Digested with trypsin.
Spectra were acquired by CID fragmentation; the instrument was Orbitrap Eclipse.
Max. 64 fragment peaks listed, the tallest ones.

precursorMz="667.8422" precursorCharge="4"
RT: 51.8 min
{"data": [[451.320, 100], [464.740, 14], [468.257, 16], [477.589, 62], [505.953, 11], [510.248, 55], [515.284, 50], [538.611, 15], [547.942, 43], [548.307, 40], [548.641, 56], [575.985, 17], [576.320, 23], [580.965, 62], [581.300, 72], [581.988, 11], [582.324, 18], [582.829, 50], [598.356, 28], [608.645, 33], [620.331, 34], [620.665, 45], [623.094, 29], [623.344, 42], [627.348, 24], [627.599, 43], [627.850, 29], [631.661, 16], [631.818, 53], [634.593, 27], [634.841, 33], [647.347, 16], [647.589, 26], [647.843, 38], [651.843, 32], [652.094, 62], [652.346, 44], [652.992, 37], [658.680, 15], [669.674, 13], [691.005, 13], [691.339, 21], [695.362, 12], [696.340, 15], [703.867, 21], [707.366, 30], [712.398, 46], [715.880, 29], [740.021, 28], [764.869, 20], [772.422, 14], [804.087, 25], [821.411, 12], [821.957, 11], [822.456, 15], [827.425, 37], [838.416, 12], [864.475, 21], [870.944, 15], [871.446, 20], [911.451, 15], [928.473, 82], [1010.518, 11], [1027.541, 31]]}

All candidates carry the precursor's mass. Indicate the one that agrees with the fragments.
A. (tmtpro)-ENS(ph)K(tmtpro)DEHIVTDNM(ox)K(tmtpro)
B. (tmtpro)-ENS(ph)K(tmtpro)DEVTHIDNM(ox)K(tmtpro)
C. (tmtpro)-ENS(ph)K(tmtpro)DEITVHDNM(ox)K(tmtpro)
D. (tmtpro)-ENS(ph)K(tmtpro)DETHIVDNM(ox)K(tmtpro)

Option: A; peptide: (tmtpro)-ENS(ph)K(tmtpro)DEHIVTDNM(ox)K(tmtpro).

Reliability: near certain
Fragment matches: 451.320 [y1], 464.740 [y5^2], 510.248 [b7^3], 547.942 [b8^3], 580.965 [b9^3], 581.300 [b9^3 isotope], 582.829 [b5-H3PO4^2], 598.356 [y2], 631.818 [b5^2], 647.347 [b6-H3PO4^2], 651.843 [precursor-CH4SO^4], 652.094 [precursor-CH4SO^4 isotope], 652.346 [precursor-CH4SO^4 2nd isotope], 652.992 [b11^3], 691.005 [b12^3], 691.339 [b12^3 isotope], 696.340 [b6^2], 703.867 [y9^2], 712.398 [y3], 715.880 [b7-H3PO4^2], 740.021 [b13^3], 764.869 [b7^2], 772.422 [b8-H3PO4^2], 821.411 [b8^2], 821.957 [b9-H3PO4^2], 822.456 [b9-H3PO4^2 isotope], 827.425 [y4], 864.475 [y5-CH4SO], 870.944 [b9^2], 871.446 [b9^2 isotope], 911.451 [y5-NH3], 928.473 [y5], 1010.518 [y6-NH3], 1027.541 [y6]